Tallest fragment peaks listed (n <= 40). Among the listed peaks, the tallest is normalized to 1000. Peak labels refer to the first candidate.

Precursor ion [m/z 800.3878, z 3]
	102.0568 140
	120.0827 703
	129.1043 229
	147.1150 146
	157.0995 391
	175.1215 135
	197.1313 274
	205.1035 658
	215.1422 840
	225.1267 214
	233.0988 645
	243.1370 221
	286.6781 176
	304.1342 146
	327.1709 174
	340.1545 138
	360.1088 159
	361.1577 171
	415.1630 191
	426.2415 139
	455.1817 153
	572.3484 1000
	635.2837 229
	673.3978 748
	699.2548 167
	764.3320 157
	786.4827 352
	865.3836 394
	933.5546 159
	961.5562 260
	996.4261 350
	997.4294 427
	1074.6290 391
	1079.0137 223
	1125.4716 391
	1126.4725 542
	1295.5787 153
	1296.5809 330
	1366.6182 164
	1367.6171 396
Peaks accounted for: 147.1150 y1 +K, 572.3484 y6, 286.6781 y6^2, 673.3978 y7 +T, 786.4827 y8 +L, 933.5546 y9 +F, 1079.0137 y19^2, 243.1370 b2 +EL, 129.1043 y1-H2O, 225.1267 b2-H2O, 340.1545 b3-H2O, 455.1817 b4-H2O, 699.2548 b6-H2O, 102.0568 a1, 215.1422 a2, 327.1709 internal PSAA, 360.1088 internal DDE, 426.2415 internal PSAAV, 120.0827 Imm-F
Best candidate: ELDDEDYVKDDEFLTPSAAVK
Match confidence: fairly confident, 90%
Other candidates: n/a
Calculated monoisotopic mass: 2398.1064 Da
Share of listed intensity explained: 47%
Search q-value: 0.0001
Protein match: DNA-directed RNA polymerase subunit beta (rpoB, A0A1D2JV75)
Position in protein: 1154-1174
Precursor neutral mass: 2398.142 Da
Likely co-fragmented peptide: TMAGLEMTEEMAER, 2+, precursor 799.86. Ions: 175.1215 y1, 233.0988 b2, 361.1577 b4, 764.3320 y6, 865.3836 y7, 996.4261 y8, 1125.4716 y9, 1295.5787 y11, 1366.6182 y12

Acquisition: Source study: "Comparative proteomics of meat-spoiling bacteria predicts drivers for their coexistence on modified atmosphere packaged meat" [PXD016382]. The enzyme used for digestion was trypsin. The fragmentation method was HCD, and the measurements were made on Q Exactive HF-X.